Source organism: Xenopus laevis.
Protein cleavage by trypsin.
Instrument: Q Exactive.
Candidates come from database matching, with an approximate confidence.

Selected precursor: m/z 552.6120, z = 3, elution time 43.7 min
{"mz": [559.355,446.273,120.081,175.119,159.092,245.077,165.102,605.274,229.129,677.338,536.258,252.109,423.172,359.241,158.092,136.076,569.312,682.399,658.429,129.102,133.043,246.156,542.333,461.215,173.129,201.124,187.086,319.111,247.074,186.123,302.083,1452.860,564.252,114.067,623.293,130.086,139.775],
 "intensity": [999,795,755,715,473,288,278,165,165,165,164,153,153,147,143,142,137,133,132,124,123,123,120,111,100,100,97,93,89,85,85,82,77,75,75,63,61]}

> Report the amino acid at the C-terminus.
That is arginine (R).

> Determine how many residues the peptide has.
Residue count: 15.

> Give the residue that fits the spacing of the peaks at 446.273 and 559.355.
gap=113.082; residue=leucine or isoleucine (L/I); residue mass=113.084

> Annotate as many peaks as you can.
- y1, 175.119
- y2, 246.156
- y3, 359.241
- y4, 446.273
- y5, 559.355
- y6, 658.429
- b2, 252.109
- b4, 423.172
- b5, 536.258
- b6, 623.293
- y1-NH3, 158.092
- y2-NH3, 229.129
- y5-NH3, 542.333
- b6-H2O, 605.274
- internal IS-CO, 173.129
- internal IS, 201.124
- internal DE, 245.077
- internal MD, 247.074

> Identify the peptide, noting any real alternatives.
1. HNGNISMDEVISIAR: 0.99